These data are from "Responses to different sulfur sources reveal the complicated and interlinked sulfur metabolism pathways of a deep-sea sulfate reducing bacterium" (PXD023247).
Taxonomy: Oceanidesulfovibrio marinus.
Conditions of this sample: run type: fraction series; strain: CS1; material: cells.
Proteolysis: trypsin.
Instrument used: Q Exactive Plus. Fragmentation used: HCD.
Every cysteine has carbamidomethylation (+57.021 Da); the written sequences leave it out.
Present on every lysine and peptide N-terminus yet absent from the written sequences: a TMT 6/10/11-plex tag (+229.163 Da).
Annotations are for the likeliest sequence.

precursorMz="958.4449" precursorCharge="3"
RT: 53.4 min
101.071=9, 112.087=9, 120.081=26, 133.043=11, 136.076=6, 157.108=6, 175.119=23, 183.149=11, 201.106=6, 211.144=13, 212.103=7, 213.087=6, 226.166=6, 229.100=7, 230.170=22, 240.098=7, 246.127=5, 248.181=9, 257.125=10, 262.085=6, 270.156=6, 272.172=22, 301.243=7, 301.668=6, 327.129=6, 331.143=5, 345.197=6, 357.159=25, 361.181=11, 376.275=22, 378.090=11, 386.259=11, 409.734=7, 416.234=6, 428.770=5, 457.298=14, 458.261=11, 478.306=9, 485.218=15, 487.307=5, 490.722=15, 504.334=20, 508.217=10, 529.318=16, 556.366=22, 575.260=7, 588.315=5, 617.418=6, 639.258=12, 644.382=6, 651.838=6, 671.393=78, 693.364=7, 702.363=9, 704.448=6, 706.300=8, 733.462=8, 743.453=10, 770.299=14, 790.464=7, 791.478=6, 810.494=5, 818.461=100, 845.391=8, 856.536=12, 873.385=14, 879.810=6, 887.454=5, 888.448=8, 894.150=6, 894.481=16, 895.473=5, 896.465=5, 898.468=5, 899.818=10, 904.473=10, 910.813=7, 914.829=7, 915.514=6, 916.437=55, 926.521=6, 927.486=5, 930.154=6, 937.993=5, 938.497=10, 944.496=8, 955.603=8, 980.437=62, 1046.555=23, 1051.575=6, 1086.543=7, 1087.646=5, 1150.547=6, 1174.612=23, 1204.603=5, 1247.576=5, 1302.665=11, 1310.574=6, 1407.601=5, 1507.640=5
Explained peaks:
101.07: immonium Q
112.09: immonium R-NH3
120.08: immonium F
133.04: immonium C(cam)
157.11: y1-H2O
175.12: y1
230.17: whole tag
331.14: internal CGL
357.16: internal PMQ
361.18: y3
378.09: internal CCG
386.26: b2
457.30: b3
485.22: internal PMQQ
490.72: y8++
508.22: y4
556.37: b4
575.26: y5-CH4SO
639.26: y5
671.39: b5
706.30: y6-CH4SO
770.30: y6
790.46: a6
818.46: b6
915.51: b7
916.44: y8-CH4SO
980.44: y8
1046.56: b8
1086.54: y10-CH4SO
1150.55: y10
1174.61: b9
1302.67: b10
1310.57: y11
Plausible peptides:
#1 GVAVDFPMQQTCCGLPLMMM(ox)GER - 90%
#2 GVAVDFPMQQTCCGLPLMM(ox)MGER - 5%
The fragments leave the site open.
Formula: C117[13C]4H198N31[15N]O36S6; Precursor mass error: +1.9 ppm; Intensity explained: 56%; Bonds covered: 17 of 22; Precursor neutral mass: 2872.313 Da; Order not fixed by the main ion series: G1-V2, T11-C12, G14-L15, P16-L17, G21-E22